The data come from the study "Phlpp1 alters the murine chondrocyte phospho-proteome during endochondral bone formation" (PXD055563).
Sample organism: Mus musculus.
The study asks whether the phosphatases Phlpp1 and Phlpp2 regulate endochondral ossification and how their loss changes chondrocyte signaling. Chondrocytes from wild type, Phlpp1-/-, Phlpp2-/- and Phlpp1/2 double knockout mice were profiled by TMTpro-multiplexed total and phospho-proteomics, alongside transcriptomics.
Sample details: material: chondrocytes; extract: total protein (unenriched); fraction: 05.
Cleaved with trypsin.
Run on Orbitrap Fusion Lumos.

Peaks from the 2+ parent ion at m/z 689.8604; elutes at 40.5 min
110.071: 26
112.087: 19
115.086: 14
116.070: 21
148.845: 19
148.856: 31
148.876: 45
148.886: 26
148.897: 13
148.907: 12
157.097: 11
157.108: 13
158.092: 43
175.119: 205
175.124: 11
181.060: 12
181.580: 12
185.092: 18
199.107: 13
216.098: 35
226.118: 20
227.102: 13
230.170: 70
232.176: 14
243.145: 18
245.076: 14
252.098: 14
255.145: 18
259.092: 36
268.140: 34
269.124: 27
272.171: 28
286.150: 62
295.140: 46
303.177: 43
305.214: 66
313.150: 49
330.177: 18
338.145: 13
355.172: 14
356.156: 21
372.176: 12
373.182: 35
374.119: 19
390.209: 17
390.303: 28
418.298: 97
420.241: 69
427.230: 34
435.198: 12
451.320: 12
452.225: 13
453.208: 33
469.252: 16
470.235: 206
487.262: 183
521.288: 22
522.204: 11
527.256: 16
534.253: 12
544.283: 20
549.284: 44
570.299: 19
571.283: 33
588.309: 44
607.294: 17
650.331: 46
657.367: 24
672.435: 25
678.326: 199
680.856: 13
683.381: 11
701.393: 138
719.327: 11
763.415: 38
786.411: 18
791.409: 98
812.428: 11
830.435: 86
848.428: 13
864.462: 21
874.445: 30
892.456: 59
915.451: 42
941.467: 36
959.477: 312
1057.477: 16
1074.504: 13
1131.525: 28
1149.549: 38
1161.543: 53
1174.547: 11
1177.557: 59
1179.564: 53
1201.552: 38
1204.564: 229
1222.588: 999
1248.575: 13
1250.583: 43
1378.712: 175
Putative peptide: (tmtpro)-DEELTPSQR (confident)
Modifications: a TMTpro tag on the N-terminus
Elemental formula: C51[13C]7H96N14[15N]2O22
Mass error: +0.1 ppm
Backbone bonds with an ion: 8 of 8
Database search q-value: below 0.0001
Protein's organism: Mus musculus
Residues whose order the peaks leave open: none
Marked peaks: 175.119 (y1 +R); 303.177 (y2 +Q); 390.209 (y3 +S); 487.262 (y4 +P); 588.309 (y5 +T); 701.393 (y6 +L); 830.435 (y7 +E); 959.477 (y8 +E); 420.241 (b1 +(tmtpro)-D); 549.284 (b2 +E); 678.326 (b3 +E); 791.409 (b4 +L); 892.456 (b5 +T); 157.108 (y1-H2O); 158.092 (y1-NH3); 286.150 (y2-NH3); 373.182 (y3-NH3); 469.252 (y4-H2O); 470.235 (y4-NH3); 570.299 (y5-H2O); 571.283 (y5-NH3); 683.381 (y6-H2O); 812.428 (y7-H2O); 941.467 (y8-H2O); 874.445 (b5-H2O); 521.288 (a2); 650.331 (a3); 763.415 (a4); 864.462 (a5); 680.856 (prec-H2O(2+)); 1378.712 (prec); 295.140 (int. PSQ-H2O); 313.150 (int. PSQ); 372.176 (int. EEL); 112.087 (immonium R-NH3); 305.214 (intact tag)